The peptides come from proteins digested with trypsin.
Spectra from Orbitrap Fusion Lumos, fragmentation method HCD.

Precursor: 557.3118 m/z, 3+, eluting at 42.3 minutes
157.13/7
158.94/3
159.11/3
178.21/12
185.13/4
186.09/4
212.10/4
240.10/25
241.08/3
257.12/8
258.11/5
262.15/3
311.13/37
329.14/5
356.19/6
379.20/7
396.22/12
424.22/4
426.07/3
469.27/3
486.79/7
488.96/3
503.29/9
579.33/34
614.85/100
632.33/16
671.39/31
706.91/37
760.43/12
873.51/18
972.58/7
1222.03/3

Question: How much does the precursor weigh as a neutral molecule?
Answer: 1668.914 Da [(m/z − 1.00728) × 3].

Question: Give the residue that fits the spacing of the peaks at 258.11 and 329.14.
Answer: Gap: 71.03 | Match: alanine (A) | Residue mass: 71.04

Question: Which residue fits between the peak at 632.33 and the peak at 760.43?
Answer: The spacing comes out at 128.10. That corresponds to lysine (K), residue mass 128.09.

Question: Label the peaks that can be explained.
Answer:
y11++ 614.85
y13++ 706.91
b3-H2O 311.13
y10++ 579.33
y12++ 671.39
b2-H2O 240.10
y7 873.51
y5 632.33
y6 760.43
y4 503.29
AGQ internal 257.12
y8 972.58
AI-CO internal 157.13
y8++ 486.79
AGQV internal 356.19
b3 329.14
b2 258.11
b4-H2O 424.22
GQ internal 186.09
AI internal 185.13
b2-NH3 241.08
y2 262.15

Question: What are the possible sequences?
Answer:
  EQAIAGQVLKEIQSR, 0.99

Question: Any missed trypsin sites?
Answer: Uncut after K10; total 1.

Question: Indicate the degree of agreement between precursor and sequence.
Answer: From the calculated m/z, 557.3126, an error of -1.4 ppm follows.